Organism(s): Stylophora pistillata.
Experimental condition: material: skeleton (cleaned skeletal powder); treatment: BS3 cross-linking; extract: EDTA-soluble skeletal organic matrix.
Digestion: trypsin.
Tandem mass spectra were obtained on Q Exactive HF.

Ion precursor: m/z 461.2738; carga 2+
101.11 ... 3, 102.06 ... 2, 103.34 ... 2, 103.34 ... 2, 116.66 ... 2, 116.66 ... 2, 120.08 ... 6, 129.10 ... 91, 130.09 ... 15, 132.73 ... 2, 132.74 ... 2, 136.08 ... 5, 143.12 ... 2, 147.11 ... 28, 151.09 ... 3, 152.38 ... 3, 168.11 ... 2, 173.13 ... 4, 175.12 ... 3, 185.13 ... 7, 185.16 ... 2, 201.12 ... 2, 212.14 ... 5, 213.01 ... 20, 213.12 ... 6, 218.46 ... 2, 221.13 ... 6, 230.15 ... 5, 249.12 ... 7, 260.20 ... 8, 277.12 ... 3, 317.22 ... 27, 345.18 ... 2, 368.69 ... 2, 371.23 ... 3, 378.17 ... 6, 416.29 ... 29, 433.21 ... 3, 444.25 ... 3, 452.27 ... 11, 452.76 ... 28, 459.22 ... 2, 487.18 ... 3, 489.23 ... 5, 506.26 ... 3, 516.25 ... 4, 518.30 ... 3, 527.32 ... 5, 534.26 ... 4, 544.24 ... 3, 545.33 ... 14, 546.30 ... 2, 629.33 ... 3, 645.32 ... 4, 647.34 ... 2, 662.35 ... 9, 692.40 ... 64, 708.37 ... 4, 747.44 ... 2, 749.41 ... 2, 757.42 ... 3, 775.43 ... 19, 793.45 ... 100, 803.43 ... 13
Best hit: KTFEVGLK
Estimated confidence: 0.99
Modified residues: none; Molecular formula: C43H72N10O12; Theoretical neutral mass: 920.5331 Da; Precursor error: -0.1 ppm; Bond coverage: 7 of 7; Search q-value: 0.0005; Organism: Stylophora pistillata; Observed mass: 920.533 Da; Residues whose order the peaks leave open: none
Labelled peaks: 147.11 [y1], 260.20 [y2], 317.22 [y3], 416.29 [y4], 545.33 [y5], 692.40 [y6], 793.45 [y7], 230.15 [b2], 506.26 [b4], 662.35 [b6], 775.43 [b7], 129.10 [y1-H2O], 130.09 [y1-NH3], 527.32 [y5-H2O], 212.14 [b2-H2O], 213.12 [b2-NH3], 489.23 [b4-NH3], 645.32 [b6-NH3], 757.42 [b7-H2O], 101.11 [a1], 747.44 [a7], 452.27 [precursor-H2O^2+], 452.76 [precursor-NH3^2+], 221.13 [TF-CO internal], 249.12 [TF internal], 277.12 [FE internal], 378.17 [TFE internal], 433.21 [FEVG internal], 102.06 [imm. E], 120.08 [imm. F]